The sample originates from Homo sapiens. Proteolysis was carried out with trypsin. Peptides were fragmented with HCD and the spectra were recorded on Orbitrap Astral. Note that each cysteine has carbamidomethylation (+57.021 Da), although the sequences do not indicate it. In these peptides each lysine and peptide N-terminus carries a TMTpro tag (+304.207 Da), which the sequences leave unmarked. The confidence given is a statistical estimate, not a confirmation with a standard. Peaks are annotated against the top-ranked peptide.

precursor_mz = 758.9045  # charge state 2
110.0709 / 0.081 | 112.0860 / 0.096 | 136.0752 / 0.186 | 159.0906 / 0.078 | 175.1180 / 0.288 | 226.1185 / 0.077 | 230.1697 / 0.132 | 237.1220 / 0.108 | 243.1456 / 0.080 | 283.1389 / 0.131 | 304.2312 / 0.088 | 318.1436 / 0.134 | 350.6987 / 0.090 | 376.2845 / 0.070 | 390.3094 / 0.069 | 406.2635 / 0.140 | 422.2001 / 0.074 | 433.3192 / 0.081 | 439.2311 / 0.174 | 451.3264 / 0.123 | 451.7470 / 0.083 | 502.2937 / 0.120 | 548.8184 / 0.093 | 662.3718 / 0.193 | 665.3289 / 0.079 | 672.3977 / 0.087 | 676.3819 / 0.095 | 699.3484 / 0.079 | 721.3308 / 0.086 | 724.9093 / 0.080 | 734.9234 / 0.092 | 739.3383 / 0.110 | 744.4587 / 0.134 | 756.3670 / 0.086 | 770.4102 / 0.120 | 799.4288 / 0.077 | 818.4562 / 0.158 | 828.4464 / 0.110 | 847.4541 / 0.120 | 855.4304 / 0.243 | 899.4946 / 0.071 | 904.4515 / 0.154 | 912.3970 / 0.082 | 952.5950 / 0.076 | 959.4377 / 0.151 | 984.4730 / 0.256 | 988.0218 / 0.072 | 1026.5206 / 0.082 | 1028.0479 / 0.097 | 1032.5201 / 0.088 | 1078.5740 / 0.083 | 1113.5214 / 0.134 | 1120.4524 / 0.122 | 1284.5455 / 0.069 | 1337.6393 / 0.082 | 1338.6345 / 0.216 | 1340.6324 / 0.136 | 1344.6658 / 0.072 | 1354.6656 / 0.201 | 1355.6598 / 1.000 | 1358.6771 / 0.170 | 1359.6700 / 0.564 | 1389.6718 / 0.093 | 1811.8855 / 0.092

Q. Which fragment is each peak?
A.
y1 +R	175.1180
y3 +TY	439.2311
y5 +PY	699.3484
y6 +G	756.3670
y7 +V	855.4304
y8 +E	984.4730
y9 +E	1113.5214
b3 +VEE	662.3718
b5 +VG	818.4562
b7 +PY	1078.5740
y3-NH3	422.2001
y6-NH3	739.3383
a1	376.2845
int. GPY	318.1436
imm(R-NH3)	112.0860
imm(Y)	136.0752

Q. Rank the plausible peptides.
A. VEEVGPYTYR 0.99

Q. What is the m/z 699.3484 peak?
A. m/z 699.3484 corresponds to y5, i.e. the last 5 residues (PYTYR), charge 1+.

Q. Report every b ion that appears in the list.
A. b3, b5 and b7.